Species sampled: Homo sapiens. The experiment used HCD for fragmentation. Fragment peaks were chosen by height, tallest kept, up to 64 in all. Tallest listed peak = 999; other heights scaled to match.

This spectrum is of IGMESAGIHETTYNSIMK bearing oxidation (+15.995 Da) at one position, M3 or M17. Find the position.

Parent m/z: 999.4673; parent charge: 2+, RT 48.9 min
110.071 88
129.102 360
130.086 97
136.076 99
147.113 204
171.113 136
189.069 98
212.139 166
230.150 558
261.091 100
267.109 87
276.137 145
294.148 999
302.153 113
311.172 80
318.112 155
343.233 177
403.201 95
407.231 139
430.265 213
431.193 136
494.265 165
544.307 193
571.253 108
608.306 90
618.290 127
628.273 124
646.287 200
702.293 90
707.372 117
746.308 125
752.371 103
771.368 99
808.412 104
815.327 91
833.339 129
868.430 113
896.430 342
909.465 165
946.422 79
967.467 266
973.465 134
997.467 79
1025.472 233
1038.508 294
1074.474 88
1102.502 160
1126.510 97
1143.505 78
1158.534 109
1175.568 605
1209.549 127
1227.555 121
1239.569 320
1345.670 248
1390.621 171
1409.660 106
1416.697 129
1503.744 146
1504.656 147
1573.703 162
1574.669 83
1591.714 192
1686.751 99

The modified site is M17, giving IGMESAGIHETTYNSIM(+15.99)K. The assignment to M17 agrees with y2 at 294.148, b9 at 896.430 and y10 at 1239.569, while the assignment to M3 does not.

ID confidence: 99%
Ions assigned: 147.113 [y1], 294.148 [y2], 407.231 [y3], 494.265 [y4], 608.306 [y5], 771.368 [y6], 973.465 [y8], 1102.502 [y9], 1239.569 [y10], 1409.660 [y12], 171.113 [b2], 302.153 [b3], 431.193 [b4], 646.287 [b7], 896.430 [b9], 1025.472 [b10], 1126.510 [b11], 1227.555 [b12], 1390.621 [b13], 1504.656 [b14], 1591.714 [b15], 129.102 [y1-18], 130.086 [y1-17], 230.150 [y2-64], 276.137 [y2-18], 343.233 [y3-64], 430.265 [y4-64], 544.307 [y5-64], 707.372 [y6-64], 909.465 [y8-64], 1038.508 [y9-64], 1175.568 [y10-64], 1345.670 [y12-64], 1503.744 [y14-64], 571.253 [b6-18], 628.273 [b7-18], 1209.549 [b12-18], 1573.703 [b15-18], 1574.669 [b15-17], 403.201 [a4], 618.290 [a7], 868.430 [a9], 967.467 [p-64^2], 189.069 [int. GM], 261.091 [int. ME], 267.109 [int. HE], 318.112 [int. GME], 110.071 [imm H], 136.076 [imm Y]